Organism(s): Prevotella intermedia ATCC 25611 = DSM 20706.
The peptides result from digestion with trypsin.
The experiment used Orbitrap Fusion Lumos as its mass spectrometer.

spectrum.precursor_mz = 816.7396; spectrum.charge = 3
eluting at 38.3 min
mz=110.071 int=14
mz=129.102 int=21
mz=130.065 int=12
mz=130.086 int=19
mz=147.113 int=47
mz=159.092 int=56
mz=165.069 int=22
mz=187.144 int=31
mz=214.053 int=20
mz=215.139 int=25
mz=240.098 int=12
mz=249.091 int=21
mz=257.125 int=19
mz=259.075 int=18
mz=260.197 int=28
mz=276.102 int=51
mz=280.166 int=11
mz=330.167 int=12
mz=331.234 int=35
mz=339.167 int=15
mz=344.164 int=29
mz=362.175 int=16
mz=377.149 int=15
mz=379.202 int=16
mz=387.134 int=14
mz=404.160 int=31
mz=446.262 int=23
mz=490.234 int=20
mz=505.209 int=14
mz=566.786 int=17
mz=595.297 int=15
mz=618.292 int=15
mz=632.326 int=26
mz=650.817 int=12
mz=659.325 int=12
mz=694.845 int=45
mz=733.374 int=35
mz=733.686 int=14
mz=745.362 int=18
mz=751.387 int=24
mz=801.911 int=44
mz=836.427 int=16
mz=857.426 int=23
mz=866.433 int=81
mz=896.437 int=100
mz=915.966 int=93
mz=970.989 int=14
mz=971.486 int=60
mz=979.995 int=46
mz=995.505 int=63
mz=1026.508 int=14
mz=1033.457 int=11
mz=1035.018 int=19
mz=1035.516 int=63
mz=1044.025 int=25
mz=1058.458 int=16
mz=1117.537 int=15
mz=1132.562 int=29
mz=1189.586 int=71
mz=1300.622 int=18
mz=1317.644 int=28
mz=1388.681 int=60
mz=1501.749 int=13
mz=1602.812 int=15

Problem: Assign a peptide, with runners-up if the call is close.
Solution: LTM(ox)QQVETIAQGHVYTGEDALK 99%

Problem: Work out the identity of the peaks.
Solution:
* 110.071 = Imm-H
* 129.102 = y_1-18
* 130.086 = y_1-17
* 147.113 = y_1
* 187.144 = a_2
* 215.139 = b_2
* 249.091 = int. TM(ox)
* 257.125 = int. QQ
* 260.197 = y_2
* 276.102 = int. M(ox)Q
* 330.167 = int. VET
* 331.234 = y_3
* 344.164 = b_3-18
* 362.175 = b_3
* 377.149 = int. TM(ox)Q
* 404.160 = int. M(ox)QQ
* 446.262 = y_4
* 490.234 = b_4
* 505.209 = int. TM(ox)QQ
* 566.786 = y_10(2+)
* 595.297 = y_11(2+)
* 618.292 = b_5
* 632.326 = y_6
* 650.817 = y_12-17(2+)
* 659.325 = y_12(2+)
* 694.845 = y_13(2+)
* 733.374 = y_7
* 745.362 = y_20(3+)
* 751.387 = y_14(2+)
* 801.911 = y_15(2+)
* 857.426 = y_16-18(2+)
* 866.433 = y_16(2+)
* 896.437 = y_8
* 915.966 = y_17(2+)
* 970.989 = y_18-18(2+)
* 971.486 = y_18-17(2+)
* 979.995 = y_18(2+)
* 995.505 = y_9
* 1035.018 = y_19-18(2+)
* 1035.516 = y_19-17(2+)
* 1044.025 = y_19(2+)
* 1117.537 = y_20(2+)
* 1132.562 = y_10
* 1189.586 = y_11
* 1300.622 = y_12-17
* 1317.644 = y_12
* 1388.681 = y_13
* 1602.812 = y_15